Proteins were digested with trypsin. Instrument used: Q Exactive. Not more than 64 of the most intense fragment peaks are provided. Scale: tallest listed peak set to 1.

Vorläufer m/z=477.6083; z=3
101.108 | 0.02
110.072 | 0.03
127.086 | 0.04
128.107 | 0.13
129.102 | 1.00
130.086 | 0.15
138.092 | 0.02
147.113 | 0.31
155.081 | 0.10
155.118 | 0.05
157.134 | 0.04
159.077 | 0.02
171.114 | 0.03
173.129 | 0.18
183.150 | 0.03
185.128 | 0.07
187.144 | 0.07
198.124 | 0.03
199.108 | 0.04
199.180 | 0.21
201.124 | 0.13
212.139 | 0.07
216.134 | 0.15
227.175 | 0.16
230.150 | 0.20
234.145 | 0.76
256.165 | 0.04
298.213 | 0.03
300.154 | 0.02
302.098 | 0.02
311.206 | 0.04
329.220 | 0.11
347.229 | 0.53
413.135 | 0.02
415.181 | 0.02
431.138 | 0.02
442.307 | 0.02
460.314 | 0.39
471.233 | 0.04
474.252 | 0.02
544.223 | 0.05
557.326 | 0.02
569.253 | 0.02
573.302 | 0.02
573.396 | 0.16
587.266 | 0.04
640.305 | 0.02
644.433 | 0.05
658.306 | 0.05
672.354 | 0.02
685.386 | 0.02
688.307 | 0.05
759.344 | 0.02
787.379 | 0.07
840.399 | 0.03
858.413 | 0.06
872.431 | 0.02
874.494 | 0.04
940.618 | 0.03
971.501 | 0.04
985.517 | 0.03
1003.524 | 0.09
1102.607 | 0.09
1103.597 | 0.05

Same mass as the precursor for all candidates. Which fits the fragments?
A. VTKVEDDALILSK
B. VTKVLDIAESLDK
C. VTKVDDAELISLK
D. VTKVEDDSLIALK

Answer: A
How many b and y ions match? 16 for A, 5 for B, 10 for C and 10 for D.

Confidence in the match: 99%
Ion assignments: 101.11 immonium K, 129.10 y1-H2O, 130.09 y1-NH3, 147.11 y1, 157.13 AL-CO internal, 173.13 a2, 185.13 AL internal, 199.18 LI-CO internal, 201.12 b2, 212.14 TK-H2O internal, 216.13 y2-H2O, 227.18 LI internal, 230.15 TK internal, 234.15 y2, 298.21 ALI internal, 300.15 DAL internal, 302.10 DDA internal, 311.21 b3-H2O, 329.22 b3, 347.23 y3, 415.18 DDAL internal, 431.14 EDDA internal, 442.31 y4-H2O, 460.31 y4, 557.33 b5, 573.40 y5, 644.43 y6, 672.35 b6, 787.38 b7, 840.40 b8-H2O, 858.41 b8, 874.49 y8, 971.50 b9, 985.52 y9-H2O, 1003.52 y9, 1102.61 y10